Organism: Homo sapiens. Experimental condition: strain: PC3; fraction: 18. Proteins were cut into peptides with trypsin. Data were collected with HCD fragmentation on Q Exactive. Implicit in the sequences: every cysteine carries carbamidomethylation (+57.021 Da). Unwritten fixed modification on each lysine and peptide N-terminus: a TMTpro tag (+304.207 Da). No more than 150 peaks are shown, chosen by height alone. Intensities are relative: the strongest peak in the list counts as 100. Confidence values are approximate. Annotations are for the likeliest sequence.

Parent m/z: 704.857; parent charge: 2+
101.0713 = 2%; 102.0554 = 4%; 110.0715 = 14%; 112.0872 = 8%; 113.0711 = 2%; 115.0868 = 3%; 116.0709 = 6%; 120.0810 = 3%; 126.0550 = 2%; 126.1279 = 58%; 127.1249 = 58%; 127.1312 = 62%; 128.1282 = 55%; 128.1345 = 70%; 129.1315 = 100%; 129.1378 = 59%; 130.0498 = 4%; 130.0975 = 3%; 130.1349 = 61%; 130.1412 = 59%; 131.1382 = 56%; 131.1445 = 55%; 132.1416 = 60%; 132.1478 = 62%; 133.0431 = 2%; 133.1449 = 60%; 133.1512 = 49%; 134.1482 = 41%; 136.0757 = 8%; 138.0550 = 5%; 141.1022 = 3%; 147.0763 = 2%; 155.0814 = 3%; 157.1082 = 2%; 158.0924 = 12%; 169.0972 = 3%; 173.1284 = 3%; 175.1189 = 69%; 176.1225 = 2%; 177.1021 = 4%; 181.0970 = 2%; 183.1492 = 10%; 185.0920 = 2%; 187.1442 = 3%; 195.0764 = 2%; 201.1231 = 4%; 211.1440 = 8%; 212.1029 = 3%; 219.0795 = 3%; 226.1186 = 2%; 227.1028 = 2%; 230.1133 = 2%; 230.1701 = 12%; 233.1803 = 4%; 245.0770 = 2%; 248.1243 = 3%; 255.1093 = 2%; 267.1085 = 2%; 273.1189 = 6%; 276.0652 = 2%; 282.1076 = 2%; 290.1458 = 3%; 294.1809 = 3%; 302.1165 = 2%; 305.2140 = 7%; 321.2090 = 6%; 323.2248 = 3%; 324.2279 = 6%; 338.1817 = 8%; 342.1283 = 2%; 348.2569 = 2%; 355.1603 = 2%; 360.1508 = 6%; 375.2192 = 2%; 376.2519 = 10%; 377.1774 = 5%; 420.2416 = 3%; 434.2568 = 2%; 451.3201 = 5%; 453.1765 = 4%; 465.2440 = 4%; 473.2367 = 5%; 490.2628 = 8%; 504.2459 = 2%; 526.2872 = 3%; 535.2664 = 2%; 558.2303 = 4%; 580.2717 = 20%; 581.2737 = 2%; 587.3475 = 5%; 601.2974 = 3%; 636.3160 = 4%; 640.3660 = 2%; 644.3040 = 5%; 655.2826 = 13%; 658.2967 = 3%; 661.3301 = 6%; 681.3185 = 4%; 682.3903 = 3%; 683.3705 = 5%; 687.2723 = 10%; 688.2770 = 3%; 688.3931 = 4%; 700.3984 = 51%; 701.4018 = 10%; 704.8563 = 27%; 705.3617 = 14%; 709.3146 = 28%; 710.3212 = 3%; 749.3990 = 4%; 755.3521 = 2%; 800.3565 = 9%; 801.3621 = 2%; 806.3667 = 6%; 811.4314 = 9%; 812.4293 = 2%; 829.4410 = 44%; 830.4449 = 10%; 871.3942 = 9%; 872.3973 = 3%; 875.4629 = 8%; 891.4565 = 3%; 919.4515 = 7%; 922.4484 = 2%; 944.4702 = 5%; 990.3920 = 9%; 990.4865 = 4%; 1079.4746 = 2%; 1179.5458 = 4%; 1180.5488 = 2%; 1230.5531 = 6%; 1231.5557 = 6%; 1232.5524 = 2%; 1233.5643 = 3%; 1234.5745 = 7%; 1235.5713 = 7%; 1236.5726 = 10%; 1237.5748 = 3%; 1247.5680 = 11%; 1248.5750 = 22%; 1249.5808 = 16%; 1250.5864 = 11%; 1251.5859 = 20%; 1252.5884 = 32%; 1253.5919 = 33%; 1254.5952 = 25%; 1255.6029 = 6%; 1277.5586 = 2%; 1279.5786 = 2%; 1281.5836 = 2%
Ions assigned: immonium E at 102.0554, immonium R-NH3 at 112.0872, tag reporter at 126.1279, tag reporter at 127.1249, tag reporter at 127.1312, tag reporter at 128.1282, tag reporter at 128.1345, tag reporter at 129.1315, tag reporter at 129.1378, tag reporter at 130.1349, tag reporter at 130.1412, tag reporter at 131.1382, tag reporter at 131.1445, tag reporter at 132.1416, tag reporter at 132.1478, immonium C(cam) at 133.0431, tag reporter at 133.1449, tag reporter at 133.1512, tag reporter at 134.1482, y1-H2O at 157.1082, y1-NH3 at 158.0924, y1 at 175.1189, y1 M+1 at 176.1225, y2-NH3 at 273.1189, y2 at 290.1458, whole tag at 305.2140, internal-PIL at 324.2279, internal-DEP at 342.1283, y3-NH3 at 360.1508, y3 at 377.1774, b1 at 465.2440, y4-NH3 at 473.2367, y4 at 490.2628, internal-PILSN[+0.9840] at 526.2872, b2 at 580.2717, b2 M+1 at 581.2737, a3 at 681.3185, y6-H2O at 682.3903, y6-NH3 at 683.3705, y6 at 700.3984, y6 M+1 at 701.4018, precursor²⁺ at 704.8563, precursor²⁺ M+1 at 705.3617, b3 at 709.3146, b3 M+1 at 710.3212, b4 at 806.3667, y7-H2O at 811.4314, y7-H2O M+1 at 812.4293, y7 at 829.4410, y7 M+1 at 830.4449, a5 at 891.4565, b5 at 919.4515, y8 at 944.4702
Match: CDEPILSN[+0.9840]R 99%
Calculated monoisotopic mass: 1407.6989 Da | Intensity explained: 71% | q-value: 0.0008 | Protein: Phosphatidylethanolamine-binding protein 1 (PEBP1, P30086) | Protein's organism: Homo sapiens